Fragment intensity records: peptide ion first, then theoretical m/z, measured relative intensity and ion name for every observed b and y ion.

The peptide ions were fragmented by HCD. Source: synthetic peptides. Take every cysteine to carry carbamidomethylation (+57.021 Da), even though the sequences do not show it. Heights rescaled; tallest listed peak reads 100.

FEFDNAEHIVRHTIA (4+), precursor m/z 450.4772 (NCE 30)
mz=203.139 | height=13 | label=y2
mz=277.118 | height=100 | label=b2
mz=304.187 | height=3 | label=y3
mz=405.253 | height=2 | label=y7^2+
mz=420.898 | height=2 | label=y11^3+
mz=424.187 | height=6 | label=b3
mz=441.246 | height=5 | label=y4
mz=473.783 | height=40 | label=y8^2+
mz=499.241 | height=7 | label=b12^3+
mz=508.264 | height=13 | label=y13^3+
mz=532.923 | height=2 | label=b13^3+
mz=538.304 | height=15 | label=y9^2+
mz=539.214 | height=9 | label=b4
mz=573.823 | height=30 | label=y10^2+
mz=597.347 | height=13 | label=y5
mz=630.844 | height=52 | label=y11^2+
mz=688.357 | height=85 | label=y12^2+
mz=696.415 | height=32 | label=y6
mz=748.357 | height=2 | label=b12^2+
mz=761.892 | height=4 | label=y13^2+
mz=809.499 | height=23 | label=y7
mz=946.558 | height=9 | label=y8
mz=1075.601 | height=2 | label=y9

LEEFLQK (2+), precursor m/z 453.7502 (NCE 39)
mz=147.113 | height=70 | label=y1
mz=243.134 | height=100 | label=b2
mz=275.171 | height=100 | label=y2
mz=388.255 | height=87 | label=y3
mz=519.245 | height=15 | label=b4
mz=535.324 | height=53 | label=y4
mz=664.366 | height=51 | label=y5
mz=793.409 | height=35 | label=y6

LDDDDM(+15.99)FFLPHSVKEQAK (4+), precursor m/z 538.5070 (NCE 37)
mz=147.113 | height=52 | label=y1
mz=218.150 | height=17 | label=y2
mz=229.118 | height=29 | label=b2
mz=344.145 | height=9 | label=b3
mz=463.756 | height=44 | label=y8^2+
mz=475.251 | height=13 | label=y4
mz=512.283 | height=100 | label=y9^2+
mz=568.825 | height=18 | label=y10^2+
mz=574.199 | height=19 | label=b5
mz=603.346 | height=20 | label=y5
mz=642.359 | height=10 | label=y11^2+
mz=702.414 | height=17 | label=y6
mz=715.893 | height=15 | label=y12^2+
mz=789.446 | height=51 | label=y7
mz=926.505 | height=17 | label=y8
mz=1023.558 | height=37 | label=y9